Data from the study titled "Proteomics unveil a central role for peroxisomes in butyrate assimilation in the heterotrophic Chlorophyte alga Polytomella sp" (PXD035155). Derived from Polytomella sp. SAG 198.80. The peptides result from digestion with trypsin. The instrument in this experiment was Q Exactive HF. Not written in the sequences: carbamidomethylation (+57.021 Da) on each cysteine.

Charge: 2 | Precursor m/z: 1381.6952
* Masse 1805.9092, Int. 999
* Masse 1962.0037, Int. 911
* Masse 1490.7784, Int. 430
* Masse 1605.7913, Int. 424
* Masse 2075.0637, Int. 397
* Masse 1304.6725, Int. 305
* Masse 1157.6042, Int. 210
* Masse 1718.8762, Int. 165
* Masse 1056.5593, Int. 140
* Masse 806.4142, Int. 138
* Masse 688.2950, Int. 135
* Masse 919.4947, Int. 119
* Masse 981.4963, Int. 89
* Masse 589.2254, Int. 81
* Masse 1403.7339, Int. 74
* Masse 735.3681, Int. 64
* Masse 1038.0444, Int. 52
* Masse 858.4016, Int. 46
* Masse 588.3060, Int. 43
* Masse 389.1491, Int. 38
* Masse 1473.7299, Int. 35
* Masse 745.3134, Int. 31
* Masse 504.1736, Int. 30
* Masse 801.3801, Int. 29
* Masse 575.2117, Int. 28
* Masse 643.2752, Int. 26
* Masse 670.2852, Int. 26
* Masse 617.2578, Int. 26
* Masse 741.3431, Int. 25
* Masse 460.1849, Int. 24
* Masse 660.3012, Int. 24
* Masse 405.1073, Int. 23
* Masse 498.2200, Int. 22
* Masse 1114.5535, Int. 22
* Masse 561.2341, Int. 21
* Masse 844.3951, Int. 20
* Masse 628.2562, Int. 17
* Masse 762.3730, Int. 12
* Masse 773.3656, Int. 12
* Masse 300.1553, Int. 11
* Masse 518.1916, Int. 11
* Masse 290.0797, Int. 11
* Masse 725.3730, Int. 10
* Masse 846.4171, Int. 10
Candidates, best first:
1) ALDCEVIGVSIDSVFTHLAFSQTPR - 99%
Elemental formula: C122H192N32O39S | Explained intensity: 91% | Protein: Peroxiredoxin (PPAR00522_LOCUS22015, A0A7S0YR55) | Observed mass: 2761.376 Da | Stretches of unproven order: A1-D3, I11-D12, S21-R25
Identified fragments:
1805.9092: y16
1962.0037: y18
1490.7784: y13
1605.7913: b15
2075.0637: y19
1304.6725: y11
1718.8762: y15
1056.5593: y9
806.4142: y7
688.2950: b6
919.4947: y8
981.4963: y18++
589.2254: b5
1403.7339: y12
735.3681: y6
1038.0444: y19++
858.4016: b8
588.3060: y5
389.1491: int. LDC
1473.7299: y13-NH3
504.1736: int. DCEV
801.3801: b7
670.2852: b6-H2O
460.1849: b4
660.3012: a6
405.1073: int. DCE
561.2341: a5
300.1553: b3
518.1916: int. LDCE
290.0797: int. CE